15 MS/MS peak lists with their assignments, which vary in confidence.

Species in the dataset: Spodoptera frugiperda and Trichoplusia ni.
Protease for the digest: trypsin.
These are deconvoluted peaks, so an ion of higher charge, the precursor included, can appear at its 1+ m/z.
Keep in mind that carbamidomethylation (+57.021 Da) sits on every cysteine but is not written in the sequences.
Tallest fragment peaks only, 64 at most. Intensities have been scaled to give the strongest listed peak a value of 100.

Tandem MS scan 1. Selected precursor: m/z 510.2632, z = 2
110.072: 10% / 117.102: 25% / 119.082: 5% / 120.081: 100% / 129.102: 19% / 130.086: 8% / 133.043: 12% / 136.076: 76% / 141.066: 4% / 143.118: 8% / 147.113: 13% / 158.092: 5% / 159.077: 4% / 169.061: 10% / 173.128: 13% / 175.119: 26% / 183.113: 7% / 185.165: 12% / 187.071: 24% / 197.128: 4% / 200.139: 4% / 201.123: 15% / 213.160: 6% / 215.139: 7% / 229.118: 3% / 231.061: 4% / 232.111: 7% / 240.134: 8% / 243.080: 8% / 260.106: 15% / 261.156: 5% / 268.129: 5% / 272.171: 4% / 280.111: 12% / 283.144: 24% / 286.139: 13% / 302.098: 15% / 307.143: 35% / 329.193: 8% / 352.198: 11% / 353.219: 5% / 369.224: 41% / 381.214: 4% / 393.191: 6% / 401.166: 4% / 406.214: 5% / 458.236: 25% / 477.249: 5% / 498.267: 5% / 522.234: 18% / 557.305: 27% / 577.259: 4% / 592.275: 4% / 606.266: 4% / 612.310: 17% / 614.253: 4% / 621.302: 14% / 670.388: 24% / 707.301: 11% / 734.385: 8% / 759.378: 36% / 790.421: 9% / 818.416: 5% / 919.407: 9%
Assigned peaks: y1+ +R (175.119), y3+ +AM(+15.99) (393.191), y4+ +E (522.234), y5+ +V (621.302), y6+ +L (734.385), b2+ +EG (187.071), b3+ +V (286.139), y1-NH3+ (158.092), y3-CH4SO+ (329.193), y4-CH4SO+ (458.236), y5-CH4SO+ (557.305), y6-CH4SO+ (670.388), b2-H2O+ (169.061), b3-H2O+ (268.129), b4-H2O+ (381.214), a2+ (159.077)
Assignment: EGVLVEAM(+15.99)R - high
Modifications: oxidation on M8

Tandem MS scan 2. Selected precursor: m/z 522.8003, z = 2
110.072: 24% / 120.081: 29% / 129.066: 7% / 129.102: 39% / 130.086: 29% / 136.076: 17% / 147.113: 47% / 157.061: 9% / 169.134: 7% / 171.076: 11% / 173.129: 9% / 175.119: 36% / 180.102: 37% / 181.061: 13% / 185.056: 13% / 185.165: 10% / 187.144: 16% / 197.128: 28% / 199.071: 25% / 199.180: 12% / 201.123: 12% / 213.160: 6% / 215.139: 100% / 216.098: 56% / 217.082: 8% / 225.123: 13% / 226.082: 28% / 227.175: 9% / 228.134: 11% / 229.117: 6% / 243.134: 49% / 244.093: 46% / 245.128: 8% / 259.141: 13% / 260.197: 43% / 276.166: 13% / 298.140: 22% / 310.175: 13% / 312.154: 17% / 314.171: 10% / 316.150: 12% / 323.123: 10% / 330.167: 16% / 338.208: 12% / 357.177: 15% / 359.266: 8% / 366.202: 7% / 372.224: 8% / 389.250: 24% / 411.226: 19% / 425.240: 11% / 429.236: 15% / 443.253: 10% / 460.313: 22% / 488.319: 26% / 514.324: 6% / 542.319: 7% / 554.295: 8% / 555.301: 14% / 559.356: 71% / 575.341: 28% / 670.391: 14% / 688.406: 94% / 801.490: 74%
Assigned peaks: y1+ +K (147.113), y2+ +I (260.197), y3+ +V (359.266), y4+ +T (460.313), y5+ +D (575.341), b2+ +NE (244.093), b3+ +L (357.177), y1-H2O+ (129.102), y1-NH3+ (130.086), b2-H2O+ (226.082), a2+ (216.098), internal-DTV-H2O (298.140), internal-LDT-H2O (312.154), internal-DTV (316.150), internal-LDT (330.167), internal-LDTV (429.236), internal-LLDT (443.253)
Assignment: NELLDTVIK - high
Modifications: none

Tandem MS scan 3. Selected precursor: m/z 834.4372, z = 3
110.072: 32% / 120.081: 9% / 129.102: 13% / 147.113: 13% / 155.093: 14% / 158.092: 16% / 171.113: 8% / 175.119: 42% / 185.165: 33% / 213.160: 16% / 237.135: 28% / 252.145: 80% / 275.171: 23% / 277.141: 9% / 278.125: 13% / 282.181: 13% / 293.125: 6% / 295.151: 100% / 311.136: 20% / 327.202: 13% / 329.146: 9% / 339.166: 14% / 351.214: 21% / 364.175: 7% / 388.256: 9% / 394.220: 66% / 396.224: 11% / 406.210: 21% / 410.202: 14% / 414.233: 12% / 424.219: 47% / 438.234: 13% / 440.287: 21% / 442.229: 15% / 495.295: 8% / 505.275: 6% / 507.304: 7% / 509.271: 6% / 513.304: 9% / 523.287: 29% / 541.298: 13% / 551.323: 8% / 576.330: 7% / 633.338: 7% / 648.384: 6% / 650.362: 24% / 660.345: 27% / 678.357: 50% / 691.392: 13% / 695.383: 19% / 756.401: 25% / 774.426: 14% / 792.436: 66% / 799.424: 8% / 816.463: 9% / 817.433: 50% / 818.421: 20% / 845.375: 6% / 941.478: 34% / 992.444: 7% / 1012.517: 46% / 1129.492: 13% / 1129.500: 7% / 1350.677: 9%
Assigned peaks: no ion series assigned
Assignment: not identified

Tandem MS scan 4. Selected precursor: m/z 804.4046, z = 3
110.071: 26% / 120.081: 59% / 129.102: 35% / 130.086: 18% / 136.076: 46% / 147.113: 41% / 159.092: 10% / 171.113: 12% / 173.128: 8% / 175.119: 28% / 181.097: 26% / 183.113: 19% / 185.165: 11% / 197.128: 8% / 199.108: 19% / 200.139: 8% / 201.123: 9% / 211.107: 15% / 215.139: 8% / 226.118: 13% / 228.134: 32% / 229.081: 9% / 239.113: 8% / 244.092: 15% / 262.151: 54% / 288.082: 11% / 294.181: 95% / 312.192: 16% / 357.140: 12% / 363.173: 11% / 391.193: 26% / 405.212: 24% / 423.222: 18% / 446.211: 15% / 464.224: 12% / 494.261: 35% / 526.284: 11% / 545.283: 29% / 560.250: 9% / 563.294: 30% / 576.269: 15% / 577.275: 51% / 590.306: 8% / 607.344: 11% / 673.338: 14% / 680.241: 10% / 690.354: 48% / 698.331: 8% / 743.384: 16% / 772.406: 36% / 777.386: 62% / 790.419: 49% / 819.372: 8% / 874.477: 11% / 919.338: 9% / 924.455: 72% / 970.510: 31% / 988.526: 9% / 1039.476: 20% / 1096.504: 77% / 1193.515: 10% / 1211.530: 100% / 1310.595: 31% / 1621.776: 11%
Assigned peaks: y1+ +R (175.119), y2+ +S (262.151), y3+ +E (391.193), y4+ +W (577.275), y5+ +L (690.354), y6+ +S (777.386), y7+ +F (924.455), y8+ +D (1039.476), y9+ +G (1096.504), y10+ +D (1211.530), y11+ +V (1310.595), y14+ +PTL (1621.776), b2+ +LN (228.134), b5+ +PQH (590.306), b7+ +TV (790.419), b9+ +PT (988.526), y4-NH3+ (560.250), y10-H2O+ (1193.515), b2-NH3+ (211.107), b6-H2O+ (673.338), b7-H2O+ (772.406), b9-H2O+ (970.510), a2+ (200.139), internal-PT-CO (171.113), internal-TV-CO (173.128), internal-PT-H2O (181.097), internal-TV-H2O (183.113), internal-VP (197.128), internal-PT (199.108), internal-TV (201.123), internal-TL (215.139), internal-PQ (226.118), internal-HT (239.113), internal-DGD (288.082), internal-PTL-H2O (294.181), internal-PTL (312.192), internal-PQHT (464.224), internal-PTLVD (526.284), internal-PQHTV (563.294), Imm-H (110.071), Imm-F (120.081), Imm-W (159.092)
Assignment: LNPQHTVPTLVDGDFSLWESR - very high
Modifications: none

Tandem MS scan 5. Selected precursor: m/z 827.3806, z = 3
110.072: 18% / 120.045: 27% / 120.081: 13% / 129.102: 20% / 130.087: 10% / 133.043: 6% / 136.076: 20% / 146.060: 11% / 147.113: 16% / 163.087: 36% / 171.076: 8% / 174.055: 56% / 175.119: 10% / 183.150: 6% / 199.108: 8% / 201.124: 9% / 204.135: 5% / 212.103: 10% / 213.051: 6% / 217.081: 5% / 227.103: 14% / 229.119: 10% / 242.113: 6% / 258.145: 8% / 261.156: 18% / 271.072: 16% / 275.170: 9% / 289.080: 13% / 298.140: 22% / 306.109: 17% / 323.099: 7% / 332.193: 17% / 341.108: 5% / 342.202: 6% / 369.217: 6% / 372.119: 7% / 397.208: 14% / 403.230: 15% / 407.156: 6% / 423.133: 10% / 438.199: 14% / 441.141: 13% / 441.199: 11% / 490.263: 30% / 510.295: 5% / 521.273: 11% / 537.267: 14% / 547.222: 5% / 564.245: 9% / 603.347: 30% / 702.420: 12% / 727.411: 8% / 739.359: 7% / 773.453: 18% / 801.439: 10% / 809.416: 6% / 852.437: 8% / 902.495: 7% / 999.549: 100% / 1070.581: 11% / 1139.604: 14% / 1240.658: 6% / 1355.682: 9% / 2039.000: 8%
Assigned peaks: no ion series assigned
Assignment: none found

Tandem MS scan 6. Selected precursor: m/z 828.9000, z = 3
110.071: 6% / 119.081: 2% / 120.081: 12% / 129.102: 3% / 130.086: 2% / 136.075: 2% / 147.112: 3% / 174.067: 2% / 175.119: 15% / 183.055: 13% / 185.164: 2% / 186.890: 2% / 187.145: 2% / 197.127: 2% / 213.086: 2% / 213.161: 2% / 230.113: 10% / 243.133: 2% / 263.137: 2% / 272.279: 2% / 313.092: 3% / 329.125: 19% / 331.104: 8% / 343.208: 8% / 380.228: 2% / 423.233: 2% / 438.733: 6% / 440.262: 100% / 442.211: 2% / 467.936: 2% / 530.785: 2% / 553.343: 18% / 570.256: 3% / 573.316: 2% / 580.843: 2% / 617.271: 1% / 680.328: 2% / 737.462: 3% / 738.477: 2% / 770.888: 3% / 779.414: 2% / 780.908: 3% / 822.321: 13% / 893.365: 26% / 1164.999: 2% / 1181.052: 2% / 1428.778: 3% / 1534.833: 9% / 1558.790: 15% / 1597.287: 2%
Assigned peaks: no ion series assigned
Assignment: unknown

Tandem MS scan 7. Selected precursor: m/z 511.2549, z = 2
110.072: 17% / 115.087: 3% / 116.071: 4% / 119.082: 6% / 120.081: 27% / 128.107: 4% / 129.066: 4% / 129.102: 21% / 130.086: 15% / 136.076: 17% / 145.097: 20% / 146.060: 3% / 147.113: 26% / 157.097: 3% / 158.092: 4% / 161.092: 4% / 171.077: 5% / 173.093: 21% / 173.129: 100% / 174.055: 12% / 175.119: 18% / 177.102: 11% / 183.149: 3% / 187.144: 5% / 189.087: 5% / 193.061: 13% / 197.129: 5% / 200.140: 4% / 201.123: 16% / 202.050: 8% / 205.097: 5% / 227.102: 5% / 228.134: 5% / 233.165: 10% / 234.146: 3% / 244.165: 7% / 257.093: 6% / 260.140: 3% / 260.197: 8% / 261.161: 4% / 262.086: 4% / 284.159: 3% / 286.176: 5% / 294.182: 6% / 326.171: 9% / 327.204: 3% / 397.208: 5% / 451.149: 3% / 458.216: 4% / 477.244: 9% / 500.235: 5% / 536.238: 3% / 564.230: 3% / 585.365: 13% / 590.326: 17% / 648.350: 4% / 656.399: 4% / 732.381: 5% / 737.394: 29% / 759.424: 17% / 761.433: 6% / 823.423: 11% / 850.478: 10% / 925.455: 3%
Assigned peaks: y1+ +K (147.113), y2+ +S (234.146), y3+ +Y (397.208), b2+ +GF (205.097), y1-H2O+ (129.102), y1-NH3+ (130.086), a2+ (177.102), Imm-F (120.081), Imm-Y (136.076)
Assignment: GFAYVSYSK - low

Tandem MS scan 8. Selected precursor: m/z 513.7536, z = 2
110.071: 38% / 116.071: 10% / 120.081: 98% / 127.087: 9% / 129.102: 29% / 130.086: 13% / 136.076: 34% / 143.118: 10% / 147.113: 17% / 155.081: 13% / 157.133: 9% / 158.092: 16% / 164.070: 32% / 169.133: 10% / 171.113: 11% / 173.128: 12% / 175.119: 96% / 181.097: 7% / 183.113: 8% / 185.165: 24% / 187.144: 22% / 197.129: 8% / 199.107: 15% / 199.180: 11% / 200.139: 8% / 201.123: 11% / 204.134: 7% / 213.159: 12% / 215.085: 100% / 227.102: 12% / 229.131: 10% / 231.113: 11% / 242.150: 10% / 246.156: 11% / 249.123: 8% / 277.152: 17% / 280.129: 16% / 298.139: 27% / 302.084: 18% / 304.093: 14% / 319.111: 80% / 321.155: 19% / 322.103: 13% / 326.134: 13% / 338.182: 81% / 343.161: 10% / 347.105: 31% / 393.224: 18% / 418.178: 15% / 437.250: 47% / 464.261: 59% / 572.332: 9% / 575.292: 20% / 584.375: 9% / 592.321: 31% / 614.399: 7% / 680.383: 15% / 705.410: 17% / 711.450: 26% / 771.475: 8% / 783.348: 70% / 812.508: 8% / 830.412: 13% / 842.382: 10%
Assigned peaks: no ion series assigned
Assignment: unknown

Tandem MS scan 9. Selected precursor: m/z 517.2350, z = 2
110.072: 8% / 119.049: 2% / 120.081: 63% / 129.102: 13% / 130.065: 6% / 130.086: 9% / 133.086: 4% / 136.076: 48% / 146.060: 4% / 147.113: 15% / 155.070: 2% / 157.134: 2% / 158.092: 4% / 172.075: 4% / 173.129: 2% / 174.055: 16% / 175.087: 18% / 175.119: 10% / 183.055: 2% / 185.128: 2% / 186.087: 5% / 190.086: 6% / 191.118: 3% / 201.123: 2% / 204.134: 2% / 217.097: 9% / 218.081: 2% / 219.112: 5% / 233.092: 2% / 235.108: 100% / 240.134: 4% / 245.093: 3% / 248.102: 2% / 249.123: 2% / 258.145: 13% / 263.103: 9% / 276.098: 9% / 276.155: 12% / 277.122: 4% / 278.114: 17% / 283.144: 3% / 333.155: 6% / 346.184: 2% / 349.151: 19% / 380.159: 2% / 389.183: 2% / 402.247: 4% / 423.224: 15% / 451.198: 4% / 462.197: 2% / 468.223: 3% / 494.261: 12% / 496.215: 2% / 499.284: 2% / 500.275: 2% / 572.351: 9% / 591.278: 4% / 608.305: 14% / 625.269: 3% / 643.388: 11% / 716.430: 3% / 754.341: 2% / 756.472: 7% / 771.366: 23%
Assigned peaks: y1+ +K (147.113), y2+ +E (276.155), y3+ +F (423.224), y4+ +A (494.261), y5+ +N (608.305), y6+ +Y (771.366), b2+ +DF (263.103), y1-H2O+ (129.102), y1-NH3+ (130.086), y2-H2O+ (258.145), y5-NH3+ (591.278), y6-NH3+ (754.341), b2-H2O+ (245.093), a2+ (235.108), internal-NA-CO (158.092), internal-NA (186.087), internal-AF-CO (191.118), internal-AF (219.112), internal-YN (278.114), internal-NAF (333.155), internal-YNA (349.151), internal-NAFE (462.197), internal-FYNA (496.215), Imm-F (120.081), Imm-Y (136.076)
Assignment: DFYNAFEK - high
Modifications: none

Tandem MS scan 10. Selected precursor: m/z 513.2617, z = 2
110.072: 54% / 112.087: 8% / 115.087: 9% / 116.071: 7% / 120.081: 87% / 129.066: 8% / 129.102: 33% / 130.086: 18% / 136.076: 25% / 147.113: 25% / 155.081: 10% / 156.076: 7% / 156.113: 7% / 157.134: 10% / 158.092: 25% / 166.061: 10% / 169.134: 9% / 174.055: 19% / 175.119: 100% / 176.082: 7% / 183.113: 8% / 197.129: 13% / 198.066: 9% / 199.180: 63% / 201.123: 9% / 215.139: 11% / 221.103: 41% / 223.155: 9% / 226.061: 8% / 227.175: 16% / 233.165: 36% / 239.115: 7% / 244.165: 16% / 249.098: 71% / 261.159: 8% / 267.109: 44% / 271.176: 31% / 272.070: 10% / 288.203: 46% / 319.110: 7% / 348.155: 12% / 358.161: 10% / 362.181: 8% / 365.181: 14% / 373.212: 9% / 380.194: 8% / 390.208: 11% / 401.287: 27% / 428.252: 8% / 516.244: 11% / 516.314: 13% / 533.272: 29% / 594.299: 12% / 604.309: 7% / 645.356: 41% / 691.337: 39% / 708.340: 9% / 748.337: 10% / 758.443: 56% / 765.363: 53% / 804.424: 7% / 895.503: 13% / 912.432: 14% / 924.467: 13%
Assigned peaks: y1+ +R (175.119), y4+ +GAS (390.208), y6+ +GF (594.299), y7+ +N (708.340), y8+ +G (765.363), y9+ +F (912.432), b2+ +LF (261.159), y1-NH3+ (158.092), y8-NH3+ (748.337), a2+ (233.165), Imm-R-NH3 (112.087), Imm-F (120.081)
Assignment: LFGNGFGASR - high
Modifications: none

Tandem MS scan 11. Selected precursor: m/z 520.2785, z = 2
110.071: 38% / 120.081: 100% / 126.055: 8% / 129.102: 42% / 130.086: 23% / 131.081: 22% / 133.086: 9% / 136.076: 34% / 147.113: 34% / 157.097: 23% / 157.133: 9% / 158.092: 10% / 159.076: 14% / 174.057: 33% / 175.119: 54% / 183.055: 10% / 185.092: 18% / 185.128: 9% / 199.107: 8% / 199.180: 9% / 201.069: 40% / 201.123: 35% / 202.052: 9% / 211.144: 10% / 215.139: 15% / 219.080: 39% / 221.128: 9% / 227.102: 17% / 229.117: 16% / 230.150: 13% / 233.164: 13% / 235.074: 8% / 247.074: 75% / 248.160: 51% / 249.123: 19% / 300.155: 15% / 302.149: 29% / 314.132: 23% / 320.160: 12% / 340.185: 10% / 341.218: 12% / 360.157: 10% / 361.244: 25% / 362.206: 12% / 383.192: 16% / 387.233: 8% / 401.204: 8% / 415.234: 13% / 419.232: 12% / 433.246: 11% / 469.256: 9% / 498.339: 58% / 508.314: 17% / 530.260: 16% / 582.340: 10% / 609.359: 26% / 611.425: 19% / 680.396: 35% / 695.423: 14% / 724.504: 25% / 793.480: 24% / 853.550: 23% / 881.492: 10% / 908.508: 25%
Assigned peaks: no ion series assigned
Assignment: no peptide assigned

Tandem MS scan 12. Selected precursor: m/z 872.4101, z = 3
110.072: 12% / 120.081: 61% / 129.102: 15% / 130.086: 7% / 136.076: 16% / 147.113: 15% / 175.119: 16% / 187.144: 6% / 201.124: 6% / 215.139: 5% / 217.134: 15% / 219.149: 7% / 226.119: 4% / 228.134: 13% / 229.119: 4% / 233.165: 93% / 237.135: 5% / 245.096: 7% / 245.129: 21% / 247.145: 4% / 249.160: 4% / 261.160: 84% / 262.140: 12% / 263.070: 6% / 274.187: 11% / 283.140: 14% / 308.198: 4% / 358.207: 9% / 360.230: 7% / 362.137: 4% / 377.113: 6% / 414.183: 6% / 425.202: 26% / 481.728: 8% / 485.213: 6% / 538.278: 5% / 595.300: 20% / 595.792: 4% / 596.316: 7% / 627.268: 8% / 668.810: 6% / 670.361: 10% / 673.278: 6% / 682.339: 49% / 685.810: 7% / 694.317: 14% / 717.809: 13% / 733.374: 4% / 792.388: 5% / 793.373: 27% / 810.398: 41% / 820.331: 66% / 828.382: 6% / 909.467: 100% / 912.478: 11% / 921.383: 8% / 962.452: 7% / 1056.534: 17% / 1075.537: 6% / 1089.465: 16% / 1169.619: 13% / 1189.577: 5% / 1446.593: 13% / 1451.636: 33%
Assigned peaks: y1+ +K (147.113), y2+ +D (262.140), y3+ +Y (425.202), y5+ +EK (682.339), y1-H2O+ (129.102), y1-NH3+ (130.086), b12-H2O++ (717.809), Imm-F (120.081), Imm-Y (136.076)
Assignment: KPEEAEFVDDYERPDLEKYDK - very low

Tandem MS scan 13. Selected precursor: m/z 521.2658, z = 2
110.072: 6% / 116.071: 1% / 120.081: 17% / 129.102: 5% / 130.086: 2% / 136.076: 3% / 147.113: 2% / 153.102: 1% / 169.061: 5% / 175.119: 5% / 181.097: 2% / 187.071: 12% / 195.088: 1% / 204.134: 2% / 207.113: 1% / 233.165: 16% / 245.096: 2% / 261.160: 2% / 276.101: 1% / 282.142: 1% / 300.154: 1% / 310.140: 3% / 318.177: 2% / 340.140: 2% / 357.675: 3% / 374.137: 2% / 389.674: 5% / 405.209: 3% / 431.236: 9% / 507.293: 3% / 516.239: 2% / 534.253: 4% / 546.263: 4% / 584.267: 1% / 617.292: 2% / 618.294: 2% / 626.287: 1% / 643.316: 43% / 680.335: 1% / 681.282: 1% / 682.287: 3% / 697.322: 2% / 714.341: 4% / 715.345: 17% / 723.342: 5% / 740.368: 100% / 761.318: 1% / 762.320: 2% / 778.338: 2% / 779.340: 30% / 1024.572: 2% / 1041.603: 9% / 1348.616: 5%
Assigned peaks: no ion series assigned
Assignment: no peptide assigned

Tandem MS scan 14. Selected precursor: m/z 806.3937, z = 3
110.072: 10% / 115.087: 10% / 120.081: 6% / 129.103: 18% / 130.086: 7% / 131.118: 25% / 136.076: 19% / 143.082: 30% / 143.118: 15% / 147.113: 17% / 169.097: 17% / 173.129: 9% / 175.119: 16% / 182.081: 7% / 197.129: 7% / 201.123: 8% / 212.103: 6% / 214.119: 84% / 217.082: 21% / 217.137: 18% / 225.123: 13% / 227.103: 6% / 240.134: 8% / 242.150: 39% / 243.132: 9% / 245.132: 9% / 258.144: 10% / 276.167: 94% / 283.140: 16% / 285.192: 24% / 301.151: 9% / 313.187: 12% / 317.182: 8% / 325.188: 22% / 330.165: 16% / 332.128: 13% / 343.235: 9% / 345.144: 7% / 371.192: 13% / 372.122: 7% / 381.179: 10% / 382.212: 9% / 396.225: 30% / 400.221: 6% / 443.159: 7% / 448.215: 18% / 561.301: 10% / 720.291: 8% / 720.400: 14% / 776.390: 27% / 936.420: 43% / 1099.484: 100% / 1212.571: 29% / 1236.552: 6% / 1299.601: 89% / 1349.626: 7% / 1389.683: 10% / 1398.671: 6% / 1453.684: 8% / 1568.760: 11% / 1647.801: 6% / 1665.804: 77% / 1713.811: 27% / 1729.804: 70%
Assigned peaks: no ion series assigned
Assignment: unassigned

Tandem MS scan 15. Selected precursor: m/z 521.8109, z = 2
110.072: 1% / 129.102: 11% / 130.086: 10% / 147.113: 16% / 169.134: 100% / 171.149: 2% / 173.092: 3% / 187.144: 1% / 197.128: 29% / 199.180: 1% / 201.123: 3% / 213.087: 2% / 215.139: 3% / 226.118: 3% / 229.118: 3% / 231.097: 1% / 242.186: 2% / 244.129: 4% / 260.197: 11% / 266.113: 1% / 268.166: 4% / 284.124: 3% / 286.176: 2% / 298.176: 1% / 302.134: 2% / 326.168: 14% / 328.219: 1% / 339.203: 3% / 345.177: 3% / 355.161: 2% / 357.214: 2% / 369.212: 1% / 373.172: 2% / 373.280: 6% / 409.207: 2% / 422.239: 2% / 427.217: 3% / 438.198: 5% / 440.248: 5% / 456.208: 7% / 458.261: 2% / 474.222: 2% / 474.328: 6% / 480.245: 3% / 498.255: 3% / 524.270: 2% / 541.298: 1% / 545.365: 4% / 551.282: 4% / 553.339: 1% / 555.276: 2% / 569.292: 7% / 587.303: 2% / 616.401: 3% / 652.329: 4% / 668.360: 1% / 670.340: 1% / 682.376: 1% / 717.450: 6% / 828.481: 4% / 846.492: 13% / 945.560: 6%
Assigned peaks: y1+ +K (147.113), y2+ +I (260.197), y3+ +I (373.280), y4+ +T (474.328), b3+ +GLP (268.166), b6+ +SDV (569.292), b7+ +T (670.340), y1-H2O+ (129.102), y1-NH3+ (130.086), y2-H2O+ (242.186), b6-H2O+ (551.282), b7-H2O+ (652.329), a6+ (541.298)
Assignment: GLPSDVTIIK - moderate